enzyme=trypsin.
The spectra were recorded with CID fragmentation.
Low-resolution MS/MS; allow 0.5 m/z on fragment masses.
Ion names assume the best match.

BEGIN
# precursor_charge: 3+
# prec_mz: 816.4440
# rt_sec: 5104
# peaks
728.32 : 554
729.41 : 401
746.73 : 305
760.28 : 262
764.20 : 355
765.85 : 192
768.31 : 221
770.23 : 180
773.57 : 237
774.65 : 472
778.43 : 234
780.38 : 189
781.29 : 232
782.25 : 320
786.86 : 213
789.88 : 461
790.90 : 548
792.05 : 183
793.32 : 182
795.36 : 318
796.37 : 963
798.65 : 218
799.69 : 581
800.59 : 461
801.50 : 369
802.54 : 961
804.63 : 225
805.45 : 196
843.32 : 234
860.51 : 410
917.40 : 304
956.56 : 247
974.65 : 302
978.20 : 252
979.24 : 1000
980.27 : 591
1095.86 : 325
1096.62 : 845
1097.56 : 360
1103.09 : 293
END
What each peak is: 843.32 = y7, 746.73 = y13(2+), 917.40 = y16(2+), 974.65 = y17(2+), 1095.86 = y19(2+), 956.56 = b8, 728.32 = y6 or b6, 860.51 = y15(2+) or b15(2+)
Peptide call: [Carbamidomethyl]-AKDQDILDLVSVLHDPETLLR
P(correct): 0.30
Observed mass: 2446.310 Da